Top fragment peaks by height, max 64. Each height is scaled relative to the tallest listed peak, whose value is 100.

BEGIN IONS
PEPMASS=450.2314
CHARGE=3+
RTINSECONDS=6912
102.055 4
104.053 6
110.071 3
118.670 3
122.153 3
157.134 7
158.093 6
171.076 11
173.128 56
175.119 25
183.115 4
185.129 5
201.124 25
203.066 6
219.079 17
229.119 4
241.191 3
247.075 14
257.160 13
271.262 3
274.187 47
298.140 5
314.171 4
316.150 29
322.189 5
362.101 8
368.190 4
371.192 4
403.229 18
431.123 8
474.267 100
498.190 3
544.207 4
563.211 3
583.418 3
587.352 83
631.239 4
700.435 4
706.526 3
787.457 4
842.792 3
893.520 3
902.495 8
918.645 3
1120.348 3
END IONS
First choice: SLDMDSIIAEVR - very high
Calculated monoisotopic mass: 1347.6704 Da | Precursor mass error: +1.4 ppm | Matched intensity: 87% | Bonds covered: 9 of 11 | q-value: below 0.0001 | Observed mass: 1347.672 Da | Order taken from the database: S1-L2, D5-S6
Fragment ions: Imm-E (102.06); Imm-M (104.05); internal IA-CO (157.13); y1-NH3+ (158.09); a2+ (173.13); y1+ (175.12); b2-H2O+ (183.12); internal IA (185.13); b2+ (201.12); internal DS (203.07); internal DM-CO (219.08); internal LD (229.12); internal DM (247.08); y2-NH3+ (257.16); y2+ (274.19); b3-H2O+ (298.14); internal IAE (314.17); b3+ (316.15); internal DMD (362.10); y3+ (403.23); y4+ (474.27); b5-H2O+ (544.21); y5+ (587.35); b6-H2O+ (631.24); y6+ (700.44); y8+ (902.50)

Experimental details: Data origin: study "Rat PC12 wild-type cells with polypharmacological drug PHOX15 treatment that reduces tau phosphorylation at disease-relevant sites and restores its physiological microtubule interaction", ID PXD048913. Origin (species): Rattus norvegicus. Protein digestion was performed with trypsin. MS used: Q Exactive.